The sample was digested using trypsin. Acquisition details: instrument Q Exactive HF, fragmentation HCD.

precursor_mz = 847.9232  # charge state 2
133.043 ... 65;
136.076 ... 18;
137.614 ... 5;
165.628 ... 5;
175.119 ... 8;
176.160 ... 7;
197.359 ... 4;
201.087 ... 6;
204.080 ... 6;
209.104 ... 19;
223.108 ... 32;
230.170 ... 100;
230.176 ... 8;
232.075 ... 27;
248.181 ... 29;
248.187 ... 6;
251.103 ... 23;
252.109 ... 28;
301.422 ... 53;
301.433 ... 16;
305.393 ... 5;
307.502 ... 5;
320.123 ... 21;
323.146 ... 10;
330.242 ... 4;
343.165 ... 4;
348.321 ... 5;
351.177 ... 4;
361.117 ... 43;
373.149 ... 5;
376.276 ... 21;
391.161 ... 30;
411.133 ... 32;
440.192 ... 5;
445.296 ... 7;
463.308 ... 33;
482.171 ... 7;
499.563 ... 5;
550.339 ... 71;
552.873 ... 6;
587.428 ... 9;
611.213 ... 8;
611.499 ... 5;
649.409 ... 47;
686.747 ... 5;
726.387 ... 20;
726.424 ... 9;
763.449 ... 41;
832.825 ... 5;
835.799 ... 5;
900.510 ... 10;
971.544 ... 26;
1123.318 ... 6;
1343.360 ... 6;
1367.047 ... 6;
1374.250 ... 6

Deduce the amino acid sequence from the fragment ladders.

Neutral mass 1693.832 Da (precursor m/z 847.9232, 2+).

y series, C-terminal end first, starting from the mass of water plus a proton (19.018):
y1 376.276: +357.258 = K(+229.16)
y2 463.308: +87.032 = S
y3 550.339: +87.031 = S
y4 649.409: +99.070 = V
y5 763.449: +114.040 = N
y6 900.510: +137.061 = H
y7 971.544: +71.034 = A
Spacing between the final y ion and MH+: 723.30 = a stretch that the mass alone does not identify

b series from the N-terminal end, starting value H+ (1.007):
b2 251.103: +250.096 = a gap that could be S + Y
b3 411.133: +160.030 = C(+57.02)
b4 482.171: +71.038 = A
b5 611.213: +129.042 = E

Across the two ladders, b 611.213 to the complement of y 971.544: 113.09 = L/I

These steps get as far as [gap 250.096]C[Carbamidomethyl]AELAHNVSSK[TMT6plex], leaving the gaps open. L stands for leucine or isoleucine, which have the same mass.

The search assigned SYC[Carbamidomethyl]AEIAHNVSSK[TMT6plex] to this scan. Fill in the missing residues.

250.096 Da is SY, whose residues add up to 250.095.
Calculated mass 1693.830 Da; observed 1693.832 Da.

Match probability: 99%
Fragment annotation: 376.276 -> y_1, 463.308 -> y_2, 550.339 -> y_3, 649.409 -> y_4, 763.449 -> y_5, 900.510 -> y_6, 971.544 -> y_7, 251.103 -> b_2, 411.133 -> b_3, 482.171 -> b_4, 611.213 -> b_5, 445.296 -> y_2-H2O, 223.108 -> a_2, 323.146 -> internal AHN, 351.177 -> internal HNV, 361.117 -> internal C[Carbamidomethyl]AE, 133.043 -> imm. C(cam), 136.076 -> imm. Y, 230.170 -> intact tag